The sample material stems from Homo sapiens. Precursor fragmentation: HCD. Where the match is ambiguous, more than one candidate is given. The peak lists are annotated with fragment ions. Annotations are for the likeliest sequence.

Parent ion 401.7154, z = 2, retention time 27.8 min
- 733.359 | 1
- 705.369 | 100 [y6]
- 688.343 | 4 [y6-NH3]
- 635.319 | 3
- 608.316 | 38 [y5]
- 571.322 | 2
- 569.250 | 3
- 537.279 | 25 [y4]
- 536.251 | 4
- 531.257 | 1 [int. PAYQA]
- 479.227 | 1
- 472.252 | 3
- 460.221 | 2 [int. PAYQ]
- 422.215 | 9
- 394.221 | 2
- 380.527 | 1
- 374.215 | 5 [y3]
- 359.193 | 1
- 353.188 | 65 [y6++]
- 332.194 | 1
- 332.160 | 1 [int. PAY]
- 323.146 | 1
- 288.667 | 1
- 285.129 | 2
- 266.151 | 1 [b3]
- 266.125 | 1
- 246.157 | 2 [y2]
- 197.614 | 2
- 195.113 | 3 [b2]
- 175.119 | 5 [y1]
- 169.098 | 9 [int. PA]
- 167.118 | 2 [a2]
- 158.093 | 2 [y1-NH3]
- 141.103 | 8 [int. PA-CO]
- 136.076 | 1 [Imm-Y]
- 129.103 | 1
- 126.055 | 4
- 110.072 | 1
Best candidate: PPAYQAR [firm]
PTMs: none
Chemical formula: C36H55N11O10
Precursor error: +3.6 ppm
Intensity explained: 85%
Bonds covered: 6 of 6
Source protein: E3 ubiquitin-protein ligase RNF31 (RNF31, Q96EP0)
Organism: Homo sapiens
Order not shown by the fragments: none